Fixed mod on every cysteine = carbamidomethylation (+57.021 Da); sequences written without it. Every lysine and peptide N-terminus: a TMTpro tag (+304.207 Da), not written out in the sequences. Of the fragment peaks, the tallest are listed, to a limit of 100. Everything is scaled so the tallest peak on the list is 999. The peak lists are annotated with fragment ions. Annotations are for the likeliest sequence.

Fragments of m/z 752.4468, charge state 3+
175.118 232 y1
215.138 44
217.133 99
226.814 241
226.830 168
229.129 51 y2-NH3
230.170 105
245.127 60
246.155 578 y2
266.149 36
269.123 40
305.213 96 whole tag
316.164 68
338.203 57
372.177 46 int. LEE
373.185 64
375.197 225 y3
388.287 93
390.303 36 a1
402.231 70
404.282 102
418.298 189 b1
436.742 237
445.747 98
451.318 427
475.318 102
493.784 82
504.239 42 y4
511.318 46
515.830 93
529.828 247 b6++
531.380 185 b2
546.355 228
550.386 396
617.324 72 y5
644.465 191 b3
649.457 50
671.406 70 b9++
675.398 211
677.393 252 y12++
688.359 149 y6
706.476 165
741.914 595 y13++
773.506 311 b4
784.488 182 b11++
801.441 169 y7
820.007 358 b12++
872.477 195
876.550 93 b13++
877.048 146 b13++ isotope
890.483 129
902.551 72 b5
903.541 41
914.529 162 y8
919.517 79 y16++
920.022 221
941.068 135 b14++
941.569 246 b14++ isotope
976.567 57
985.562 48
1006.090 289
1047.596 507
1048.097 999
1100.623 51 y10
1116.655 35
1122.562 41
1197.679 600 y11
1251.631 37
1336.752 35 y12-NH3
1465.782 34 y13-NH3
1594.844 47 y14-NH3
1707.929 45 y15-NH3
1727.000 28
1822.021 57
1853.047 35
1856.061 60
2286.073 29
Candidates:
#1 LLLEERPSVILAIEEAR, probability 99%
Modified residues: only the fixed ones
Formula: C95[13C]7H176N24[15N]2O30
Explained intensity: 49%
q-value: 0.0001
Source protein: Transcription elongation factor GreA (greA, Q6ML22)
Species: Bdellovibrio bacteriovorus
Precursor neutral mass: 2254.319 Da
Residues the ladder does not order: S8-V9

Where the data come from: Species sampled: Bdellovibrio bacteriovorus HD100. The sample: strain: HD100 and K-12 MG1655; material: cell pellet; genotype: wild type; medium: Ca/HEPES buffer. The protease used was trypsin. The mass spectrometer was Orbitrap Fusion Lumos.